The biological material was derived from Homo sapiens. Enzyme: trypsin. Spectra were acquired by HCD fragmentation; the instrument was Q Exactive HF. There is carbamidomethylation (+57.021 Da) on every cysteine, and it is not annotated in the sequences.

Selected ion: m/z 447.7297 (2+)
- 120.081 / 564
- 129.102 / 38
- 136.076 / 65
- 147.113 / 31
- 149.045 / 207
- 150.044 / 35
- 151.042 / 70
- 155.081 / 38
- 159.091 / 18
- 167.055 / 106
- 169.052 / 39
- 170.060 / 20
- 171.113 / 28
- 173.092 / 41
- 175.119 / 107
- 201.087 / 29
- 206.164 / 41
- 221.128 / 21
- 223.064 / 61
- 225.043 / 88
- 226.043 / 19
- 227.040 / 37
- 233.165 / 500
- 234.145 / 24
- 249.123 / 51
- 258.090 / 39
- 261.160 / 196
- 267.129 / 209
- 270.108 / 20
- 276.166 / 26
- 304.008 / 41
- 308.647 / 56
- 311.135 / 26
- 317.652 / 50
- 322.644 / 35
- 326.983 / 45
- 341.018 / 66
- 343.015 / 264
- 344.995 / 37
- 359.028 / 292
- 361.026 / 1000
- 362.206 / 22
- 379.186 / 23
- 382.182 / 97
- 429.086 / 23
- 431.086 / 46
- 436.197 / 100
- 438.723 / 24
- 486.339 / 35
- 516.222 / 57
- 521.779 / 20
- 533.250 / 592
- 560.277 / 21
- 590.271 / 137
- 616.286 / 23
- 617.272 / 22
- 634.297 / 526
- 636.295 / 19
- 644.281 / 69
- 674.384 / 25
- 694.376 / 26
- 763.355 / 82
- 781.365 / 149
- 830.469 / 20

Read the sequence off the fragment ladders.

The 2+ precursor at m/z 447.7297 corresponds to a neutral mass of 893.445 Da.

y series, read from the C-terminus, beginning at water plus a proton (19.018):
y1 175.119: +156.101 = R
y2 276.166: +101.047 = T
y3 436.197: +160.031 = C(+57.02)
y4 533.250: +97.053 = P
y5 634.297: +101.047 = T
y6 781.365: +147.068 = F
Whole peptide (MH+) minus the last y ion: 113.09 = L/I

b series, read from the N-terminus, starting from a proton (1.007):
b2 261.160: +260.153 = possibly F + L/I
b3 362.206: +101.046 = T

Match: LFTPCTR, calculated mass 893.443 Da. The mass differences alone cannot distinguish L from I.

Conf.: 0.99
Annotation: immonium F = 120.081; y1 = 175.119; int FT-CO = 221.128; a2 = 233.165; int FT = 249.123; int PC = 258.090; b2 = 261.160; y4++ = 267.129; y2 = 276.166; y5-H2O++ = 308.647; y5++ = 317.652; b3 = 362.206; y6-H2O++ = 382.182; y3 = 436.197; p-H2O++ = 438.723; y4-NH3 = 516.222; y4 = 533.250; y5-H2O = 616.286; y5-NH3 = 617.272; y5 = 634.297; y6-H2O = 763.355; y6 = 781.365